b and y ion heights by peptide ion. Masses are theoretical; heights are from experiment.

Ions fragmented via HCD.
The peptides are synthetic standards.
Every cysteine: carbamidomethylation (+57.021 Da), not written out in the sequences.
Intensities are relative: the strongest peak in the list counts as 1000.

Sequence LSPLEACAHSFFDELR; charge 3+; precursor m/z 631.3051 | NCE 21
201.1234 329 (b2)
288.2030 35 (y2)
298.1761 20 (b3)
411.2602 15 (b4)
417.2456 14 (y3)
540.3028 18 (b5)
641.2877 21 (y10^2+)
676.8062 97 (y11^2+)
741.3275 244 (y12^2+)
797.8696 136 (y13^2+)
846.3959 1000 (y14^2+)
889.9120 138 (y15^2+)
913.4414 27 (y7)

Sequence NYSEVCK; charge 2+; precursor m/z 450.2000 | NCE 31
147.1128 203 (y1)
278.1135 181 (b2)
307.1435 1000 (y2)
311.6469 16 (y5^2+)
365.1456 35 (b3)
393.1786 17 (y6^2+)
406.2119 496 (y3)
494.1881 20 (b4)
535.2545 202 (y4)
622.2865 935 (y5)
785.3498 89 (y6)

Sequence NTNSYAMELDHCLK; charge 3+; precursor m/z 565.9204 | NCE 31
147.1128 269 (y1)
216.0979 526 (b2)
260.1969 127 (y2)
279.1469 56 (y4^2+)
336.6603 42 (y5^2+)
393.2024 116 (y6^2+)
417.1729 50 (b4)
420.2275 317 (y3)
457.7237 217 (y7^2+)
523.2439 556 (y8^2+)
557.2864 619 (y4)
558.7625 1000 (y9^2+)
640.2941 490 (y10^2+)
672.3134 590 (y5)
683.8101 703 (y11^2+)
740.8316 500 (y12^2+)
785.3975 672 (y6)
791.3554 182 (y13^2+)
914.4400 707 (y7)
1045.4805 639 (y8)
1116.5176 652 (y9)
1279.5809 100 (y10)

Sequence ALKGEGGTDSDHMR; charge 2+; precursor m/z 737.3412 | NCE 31
175.1190 85 (y1)
185.1284 48 (b2)
370.2449 75 (b4)
443.2184 292 (y3)
499.2875 146 (b5)
645.2773 1000 (y5)
645.2806 1000 (y12^2+)
701.8226 103 (y13^2+)
918.3734 88 (y8)
975.3949 391 (y9)
1031.4640 80 (b11)
1104.4375 138 (y10)
1161.4590 722 (y11)
1289.5538 85 (y12)

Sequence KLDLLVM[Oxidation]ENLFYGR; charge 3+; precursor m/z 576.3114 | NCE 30
175.1190 78 (y1)
232.1404 138 (y2)
328.1818 15 (y5^2+)
341.7285 52 (b6^2+)
357.2133 57 (b3)
395.2037 537 (y3)
415.2462 55 (b7^2+)
470.2973 136 (b4)
523.2422 32 (y8^2+)
542.2722 1000 (y4)
583.3813 419 (b5)
593.3311 133 (b10^2+)
655.3562 367 (y5)
682.4498 653 (b6)
769.3992 252 (y6)
829.4852 138 (b7)
898.4418 278 (y7)
958.5278 84 (b8)
1045.4772 48 (y8)
1072.5707 172 (b9)
1185.6548 32 (b10)